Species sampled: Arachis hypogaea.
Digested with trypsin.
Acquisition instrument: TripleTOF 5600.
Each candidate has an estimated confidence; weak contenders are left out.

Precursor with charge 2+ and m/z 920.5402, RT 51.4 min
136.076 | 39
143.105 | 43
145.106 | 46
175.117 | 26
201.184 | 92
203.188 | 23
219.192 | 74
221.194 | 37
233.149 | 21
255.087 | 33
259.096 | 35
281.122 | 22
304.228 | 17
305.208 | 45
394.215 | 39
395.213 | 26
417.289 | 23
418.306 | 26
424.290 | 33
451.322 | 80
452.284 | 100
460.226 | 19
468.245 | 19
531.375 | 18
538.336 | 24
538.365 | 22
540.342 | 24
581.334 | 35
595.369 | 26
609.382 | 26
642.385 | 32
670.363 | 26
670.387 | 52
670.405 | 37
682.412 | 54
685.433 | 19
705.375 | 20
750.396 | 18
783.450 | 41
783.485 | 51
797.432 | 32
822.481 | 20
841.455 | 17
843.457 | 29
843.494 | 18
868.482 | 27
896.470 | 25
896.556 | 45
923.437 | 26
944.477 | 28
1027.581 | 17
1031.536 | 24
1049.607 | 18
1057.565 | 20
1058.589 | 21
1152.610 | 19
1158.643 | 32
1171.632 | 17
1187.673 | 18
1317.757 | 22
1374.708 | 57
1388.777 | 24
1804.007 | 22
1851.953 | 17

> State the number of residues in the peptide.
Residue count: 11.

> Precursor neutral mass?
1839.066 Da, which is the difference m/z − 1.00728 multiplied by 2.

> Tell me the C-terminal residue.
K, lysine.

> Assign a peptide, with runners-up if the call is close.
(itraq8)-FAFILFDSGSK(itraq8) [99%]

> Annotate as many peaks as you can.
| m/z | ion |
|---|---|
| 451.322 | y1 |
| 595.369 | y3 |
| 682.412 | y4 |
| 797.432 | y5 |
| 1057.565 | y7 |
| 1317.757 | y9 |
| 1388.777 | y10 |
| 452.284 | b1 |
| 670.387 | b3 |
| 783.485 | b4 |
| 896.556 | b5 |
| 1158.643 | b7 |
| 424.290 | a1 |
| 642.385 | a3 |

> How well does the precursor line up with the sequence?
The error is +14.5 ppm, given a calculated m/z of 920.5269.